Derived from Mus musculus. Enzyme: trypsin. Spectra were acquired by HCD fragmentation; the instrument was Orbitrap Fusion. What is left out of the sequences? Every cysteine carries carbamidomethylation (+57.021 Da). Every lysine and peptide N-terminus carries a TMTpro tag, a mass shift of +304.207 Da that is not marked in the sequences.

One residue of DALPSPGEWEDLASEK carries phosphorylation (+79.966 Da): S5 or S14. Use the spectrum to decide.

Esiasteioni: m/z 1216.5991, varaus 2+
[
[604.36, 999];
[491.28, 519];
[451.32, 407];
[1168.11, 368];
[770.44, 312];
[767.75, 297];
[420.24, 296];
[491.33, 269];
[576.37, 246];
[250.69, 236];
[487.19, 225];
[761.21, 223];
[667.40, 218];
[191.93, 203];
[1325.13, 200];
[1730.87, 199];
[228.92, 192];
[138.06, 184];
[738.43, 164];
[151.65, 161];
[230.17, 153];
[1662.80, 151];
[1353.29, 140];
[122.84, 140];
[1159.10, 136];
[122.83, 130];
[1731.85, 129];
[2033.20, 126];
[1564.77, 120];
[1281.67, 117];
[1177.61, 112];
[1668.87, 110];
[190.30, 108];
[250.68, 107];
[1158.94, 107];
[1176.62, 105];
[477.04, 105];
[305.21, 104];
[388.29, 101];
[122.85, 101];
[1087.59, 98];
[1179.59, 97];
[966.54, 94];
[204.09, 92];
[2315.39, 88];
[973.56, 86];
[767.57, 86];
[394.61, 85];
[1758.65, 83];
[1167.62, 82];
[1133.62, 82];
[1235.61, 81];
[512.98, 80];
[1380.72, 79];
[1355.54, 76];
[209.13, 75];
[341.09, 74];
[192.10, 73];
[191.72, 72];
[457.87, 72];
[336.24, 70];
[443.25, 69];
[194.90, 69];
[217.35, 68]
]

The site that agrees with y3 at 667.40, y4 at 738.43 and y8 at 1281.67 is S5 and not S14. It is on S5, making the peptide DALPS(ph)PGEWEDLASEK.

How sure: confident, 99%
Marked peaks:
- y1, 451.32
- y3, 667.40
- y4, 738.43
- y6, 966.54
- y8, 1281.67
- b1, 420.24
- b2, 491.28
- b3, 604.36
- y13-H3PO4, 1730.87
- b5-H3PO4, 770.44
- a3, 576.37
- parent-H3PO4(2+), 1167.62
- tag ion, 305.21